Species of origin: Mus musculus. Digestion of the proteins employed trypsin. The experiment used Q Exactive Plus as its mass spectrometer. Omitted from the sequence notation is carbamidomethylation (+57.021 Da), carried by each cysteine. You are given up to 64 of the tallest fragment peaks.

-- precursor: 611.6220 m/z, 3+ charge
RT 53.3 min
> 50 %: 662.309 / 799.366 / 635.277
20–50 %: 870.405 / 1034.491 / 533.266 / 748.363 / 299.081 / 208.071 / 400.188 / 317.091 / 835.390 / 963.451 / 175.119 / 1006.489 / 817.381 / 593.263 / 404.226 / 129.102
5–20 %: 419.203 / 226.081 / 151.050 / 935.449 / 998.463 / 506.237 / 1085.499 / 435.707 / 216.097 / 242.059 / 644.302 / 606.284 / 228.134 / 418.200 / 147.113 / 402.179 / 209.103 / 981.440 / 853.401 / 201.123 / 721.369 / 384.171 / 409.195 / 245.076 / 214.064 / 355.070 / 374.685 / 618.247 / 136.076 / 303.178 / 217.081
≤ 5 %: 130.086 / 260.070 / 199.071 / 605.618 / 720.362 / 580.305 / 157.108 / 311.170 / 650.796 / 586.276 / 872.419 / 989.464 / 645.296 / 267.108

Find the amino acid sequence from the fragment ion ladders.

Precursor record: m/z 611.6220 | charge 3+ | neutral mass 1831.844 Da.

From the C-terminus, the y series, with water plus one proton (19.018) as its origin:
y1 175.119: +156.101 = R
y2 303.178: +128.059 = Q
y3 404.226: +101.048 = T
y4 533.266: +129.040 = E
y5 662.309: +129.043 = E
y6 799.366: +137.057 = H
y7 870.405: +71.039 = A
y8 998.463: +128.058 = Q
y9 1085.499: +87.036 = S
Difference between MH+ and the last y ion: 747.35 = residues left unassigned

b ladder as read from the N-terminus, with a proton (1.007) as the base:
b ion 419.203: +418.196 = residues left unassigned
b ion 506.237: +87.034 = S
b ion 635.277: +129.040 = E
b ion 748.363: +113.086 = L/I
b ion 835.390: +87.027 = S
b ion 963.451: +128.061 = Q
b ion 1034.491: +71.040 = A

Combined: [gap 418.196]SELSQAHEETQR. These steps give only the mass of each gap. Mass does not tell L from I, so L stands for either.

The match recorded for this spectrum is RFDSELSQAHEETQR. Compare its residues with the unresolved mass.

418.196 = RFD (calculated 418.196)
The whole peptide comes to 1831.845 Da, against 1831.844 measured.

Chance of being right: 99%
Interpreted peaks:
y1-H2O 157.108
y1 175.119
internal SE-H2O 199.071
internal LS 201.123
internal AH 209.103
internal SQ 216.097
internal SE 217.081
internal HE 267.108
y2 303.178
b6²⁺ 374.685
y6²⁺ 400.188
b3-NH3 402.179
y3 404.226
b7-H2O²⁺ 409.195
b7²⁺ 418.200
b3 419.203
y7²⁺ 435.707
b4 506.237
y4 533.266
b10²⁺ 586.276
precursor-H2O³⁺ 605.618
b5-NH3 618.247
b5 635.277
y5-H2O 644.302
b11²⁺ 650.796
y5 662.309
a6 720.362
b6 748.363
y6 799.366
b7-H2O 817.381
b7 835.390
y7 870.405
b8 963.451
y8-NH3 981.440
y8 998.463
a9 1006.489
b9 1034.491
y9 1085.499